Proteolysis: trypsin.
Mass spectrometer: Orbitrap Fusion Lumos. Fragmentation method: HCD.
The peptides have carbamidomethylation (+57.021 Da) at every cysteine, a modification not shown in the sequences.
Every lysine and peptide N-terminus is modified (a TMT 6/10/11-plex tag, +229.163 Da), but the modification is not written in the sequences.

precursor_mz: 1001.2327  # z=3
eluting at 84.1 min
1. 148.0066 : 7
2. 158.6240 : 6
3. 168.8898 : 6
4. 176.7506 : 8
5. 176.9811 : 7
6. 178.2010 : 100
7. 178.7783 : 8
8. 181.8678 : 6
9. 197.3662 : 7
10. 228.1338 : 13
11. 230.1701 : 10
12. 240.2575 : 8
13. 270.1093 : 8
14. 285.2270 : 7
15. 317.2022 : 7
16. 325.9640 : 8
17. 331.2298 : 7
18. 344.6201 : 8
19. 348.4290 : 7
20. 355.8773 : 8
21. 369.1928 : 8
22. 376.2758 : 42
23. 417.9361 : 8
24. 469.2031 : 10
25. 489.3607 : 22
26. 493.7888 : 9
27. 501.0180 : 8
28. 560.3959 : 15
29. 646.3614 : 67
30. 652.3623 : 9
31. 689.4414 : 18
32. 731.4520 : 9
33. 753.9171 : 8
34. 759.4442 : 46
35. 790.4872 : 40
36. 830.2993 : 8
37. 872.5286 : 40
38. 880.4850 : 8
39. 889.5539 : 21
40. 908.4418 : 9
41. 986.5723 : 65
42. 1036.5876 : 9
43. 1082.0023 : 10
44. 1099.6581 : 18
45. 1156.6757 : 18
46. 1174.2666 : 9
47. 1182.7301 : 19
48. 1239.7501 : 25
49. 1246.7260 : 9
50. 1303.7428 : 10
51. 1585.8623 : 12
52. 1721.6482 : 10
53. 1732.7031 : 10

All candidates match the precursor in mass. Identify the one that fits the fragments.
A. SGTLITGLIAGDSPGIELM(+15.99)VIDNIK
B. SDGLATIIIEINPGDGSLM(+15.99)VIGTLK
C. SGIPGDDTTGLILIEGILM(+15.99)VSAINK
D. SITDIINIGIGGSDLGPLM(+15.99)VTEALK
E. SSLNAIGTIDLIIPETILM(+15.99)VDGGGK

Which one? D, SITDIINIGIGGSDLGPLM(+15.99)VTEALK. A count of matched b and y ions gives 3 for A, 4 for B, 2 for C, 17 for D and 2 for E.

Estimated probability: 0.99
Ions assigned: {"int IN": 228.1338, "intact tag": 230.1701, "b1": 317.2022, "y1": 376.2758, "y2": 489.3607, "y3": 560.3959, "b4": 646.3614, "y4": 689.4414, "a5": 731.4520, "b5": 759.4442, "y5": 790.4872, "b6": 872.5286, "y6": 889.5539, "b7": 986.5723, "y7": 1036.5876, "b8": 1099.6581, "b9": 1156.6757, "y9-CH4SO": 1182.7301, "y10-CH4SO": 1239.7501, "y9": 1246.7260, "y10": 1303.7428, "b14": 1585.8623}